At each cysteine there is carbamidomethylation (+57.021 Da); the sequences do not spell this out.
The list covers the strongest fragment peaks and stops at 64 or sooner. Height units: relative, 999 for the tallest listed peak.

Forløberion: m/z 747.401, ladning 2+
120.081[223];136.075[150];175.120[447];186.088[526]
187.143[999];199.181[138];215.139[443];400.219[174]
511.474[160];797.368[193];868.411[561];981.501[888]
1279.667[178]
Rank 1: TIGQILASTEAFSR 90%
Molecular formula: C65H108N18O22
Calculated mass: 1492.7886 Da
Explained intensity: 91%
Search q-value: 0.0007
Protein: Stabilin-1 (STAB1, Q9NY15)
Residues: 508-521
Organism: Homo sapiens
Precursor neutral mass: 1492.787 Da
Assignments: imm(F) = 120.081, y1+ = 175.120, internal GQ = 186.088, a2+ = 187.143, b2+ = 215.139, b4+ = 400.219, y7+ = 797.368, y8+ = 868.411, y9+ = 981.501, y12+ = 1279.667

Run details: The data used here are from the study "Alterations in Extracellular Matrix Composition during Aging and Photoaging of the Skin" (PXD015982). In terms of species, the sample is from Homo sapiens. Experimental condition: material: skin, inner arm (sun-protected). Proteolysis: trypsin. The measurements were made on LTQ Orbitrap Velos.